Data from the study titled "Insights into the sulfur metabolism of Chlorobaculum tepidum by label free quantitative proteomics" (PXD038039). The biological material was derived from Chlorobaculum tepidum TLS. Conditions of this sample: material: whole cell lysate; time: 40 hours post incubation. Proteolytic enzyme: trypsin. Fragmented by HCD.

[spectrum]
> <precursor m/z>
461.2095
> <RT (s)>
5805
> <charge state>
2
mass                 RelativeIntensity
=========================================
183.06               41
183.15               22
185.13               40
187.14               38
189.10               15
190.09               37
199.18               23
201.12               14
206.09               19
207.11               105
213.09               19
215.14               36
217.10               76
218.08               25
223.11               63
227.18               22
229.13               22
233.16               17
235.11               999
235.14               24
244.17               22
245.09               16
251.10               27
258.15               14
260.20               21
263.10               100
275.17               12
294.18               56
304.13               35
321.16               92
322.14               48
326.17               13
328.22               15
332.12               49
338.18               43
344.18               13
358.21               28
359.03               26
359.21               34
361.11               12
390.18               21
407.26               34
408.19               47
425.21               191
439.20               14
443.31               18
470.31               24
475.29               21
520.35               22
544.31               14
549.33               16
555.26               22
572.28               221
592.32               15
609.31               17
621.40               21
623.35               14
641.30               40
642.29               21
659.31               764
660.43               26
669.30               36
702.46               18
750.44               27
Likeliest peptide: DFSFSYR (prob. 99%)
PTMs: none | Elemental formula: C43H56N10O13 | Calculated monoisotopic mass: 920.4028 Da | Precursor mass error: +1.8 ppm | Matched intensity: 69% | Bonds covered: 4 of 6 | Protein's organism: Chlorobaculum tepidum | Observed mass: 920.404 Da
Fragment assignments: 338.18 = y2; 425.21 = y3; 572.28 = y4; 659.31 = y5; 263.10 = b2; 321.16 = y2-NH3; 408.19 = y3-NH3; 555.26 = y4-NH3; 641.30 = y5-H2O; 642.29 = y5-NH3; 245.09 = b2-H2O; 332.12 = b3-H2O; 235.11 = a2; 322.14 = a3; 223.11 = int(SY-CO); 251.10 = int(SY)